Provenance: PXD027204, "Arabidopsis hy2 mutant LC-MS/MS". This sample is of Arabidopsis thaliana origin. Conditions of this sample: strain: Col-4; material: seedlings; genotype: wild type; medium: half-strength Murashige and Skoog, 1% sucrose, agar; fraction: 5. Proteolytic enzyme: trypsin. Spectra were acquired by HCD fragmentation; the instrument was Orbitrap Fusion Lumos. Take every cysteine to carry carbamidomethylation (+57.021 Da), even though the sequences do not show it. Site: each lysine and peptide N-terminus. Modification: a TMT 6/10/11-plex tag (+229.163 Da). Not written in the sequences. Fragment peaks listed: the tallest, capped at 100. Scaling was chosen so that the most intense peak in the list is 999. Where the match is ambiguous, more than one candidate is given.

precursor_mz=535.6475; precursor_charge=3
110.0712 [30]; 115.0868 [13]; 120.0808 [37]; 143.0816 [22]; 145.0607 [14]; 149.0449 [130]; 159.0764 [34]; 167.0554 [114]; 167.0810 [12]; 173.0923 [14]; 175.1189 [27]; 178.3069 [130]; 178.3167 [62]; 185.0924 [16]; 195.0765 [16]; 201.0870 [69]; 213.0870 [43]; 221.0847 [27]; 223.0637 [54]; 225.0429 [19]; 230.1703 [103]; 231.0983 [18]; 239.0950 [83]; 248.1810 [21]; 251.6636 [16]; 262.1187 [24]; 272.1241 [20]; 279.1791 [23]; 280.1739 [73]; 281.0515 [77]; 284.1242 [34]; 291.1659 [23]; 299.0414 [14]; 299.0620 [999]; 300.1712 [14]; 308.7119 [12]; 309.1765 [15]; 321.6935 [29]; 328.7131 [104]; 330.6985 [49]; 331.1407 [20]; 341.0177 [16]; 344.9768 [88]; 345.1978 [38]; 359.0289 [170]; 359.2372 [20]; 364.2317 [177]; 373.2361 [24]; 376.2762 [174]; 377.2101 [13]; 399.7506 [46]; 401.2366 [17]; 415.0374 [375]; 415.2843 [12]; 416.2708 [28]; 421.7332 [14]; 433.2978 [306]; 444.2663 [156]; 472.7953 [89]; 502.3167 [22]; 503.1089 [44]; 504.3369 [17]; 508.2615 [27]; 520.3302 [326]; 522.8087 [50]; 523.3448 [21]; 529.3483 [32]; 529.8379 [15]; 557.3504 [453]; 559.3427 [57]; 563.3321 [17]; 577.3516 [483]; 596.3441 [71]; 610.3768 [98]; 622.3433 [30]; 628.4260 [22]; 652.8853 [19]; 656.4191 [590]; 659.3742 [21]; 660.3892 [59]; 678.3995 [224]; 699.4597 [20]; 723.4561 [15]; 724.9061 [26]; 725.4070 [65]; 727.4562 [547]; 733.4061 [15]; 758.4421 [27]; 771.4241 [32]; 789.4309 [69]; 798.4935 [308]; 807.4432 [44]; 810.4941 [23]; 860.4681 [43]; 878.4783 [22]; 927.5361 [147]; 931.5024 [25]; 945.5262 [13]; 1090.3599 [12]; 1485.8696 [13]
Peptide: DVIVAAETGSGK
Confidence in the match: 99%
Mods: only the fixed ones
Chemical formula: C64[13C]8H123N15[15N]2O23
Mass error: +1.2 ppm
Bonds covered: 11 of 11
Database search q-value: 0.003
Measured neutral mass: 1603.921 Da
Annotated peaks:
mz,ion
115.0868,int AA-CO
143.0816,int AA
145.0607,int GS
159.0764,int TG
173.0923,int AE-CO
201.0870,int AE
213.0870,int ET-H2O
230.1703,cleaved tag
231.0983,int ET
251.6636,y3-H2O(2+)
272.1241,int AAE
280.1739,y4-H2O(2+)
330.6985,y5-H2O(2+)
345.1978,b1
376.2762,y1
415.2843,y2-H2O
416.2708,a2
433.2978,y2
444.2663,b2
502.3167,y3-H2O
520.3302,y3
557.3504,b3
559.3427,y4-H2O
577.3516,y4
628.4260,a4
656.4191,b4
660.3892,y5-H2O
678.3995,y5
699.4597,a5
727.4562,b5
789.4309,y6-H2O
798.4935,b6
807.4432,y6
860.4681,y7-H2O
878.4783,y7
927.5361,b7
931.5024,y8-H2O